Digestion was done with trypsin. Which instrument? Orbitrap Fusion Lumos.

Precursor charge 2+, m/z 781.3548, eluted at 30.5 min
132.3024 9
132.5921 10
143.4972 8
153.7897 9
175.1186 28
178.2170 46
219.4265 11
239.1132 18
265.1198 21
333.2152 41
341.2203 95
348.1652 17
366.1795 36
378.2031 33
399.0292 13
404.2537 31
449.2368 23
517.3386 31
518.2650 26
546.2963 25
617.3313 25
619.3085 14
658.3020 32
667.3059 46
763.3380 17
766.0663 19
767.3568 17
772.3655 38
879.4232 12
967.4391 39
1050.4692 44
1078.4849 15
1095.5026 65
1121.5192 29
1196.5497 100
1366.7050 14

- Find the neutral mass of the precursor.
  1560.695 Da, where the mass equals 2 times (m/z − 1.00728).

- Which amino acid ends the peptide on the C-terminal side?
  Residue: arginine (R).

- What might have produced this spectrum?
    EVHTQAENAEFMR (confident, 99%)

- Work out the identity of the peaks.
  175.1186 y1 | 767.3568 y6 | 967.4391 y8 | 1095.5026 y9 | 1196.5497 y10 | 667.3059 y11(2+) | 366.1795 b3 | 1078.4849 y9-NH3 | 658.3020 y11-H2O(2+) | 348.1652 b3-H2O | 772.3655 precursor-H2O(2+)

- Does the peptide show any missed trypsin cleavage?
  Missed cleavages: none.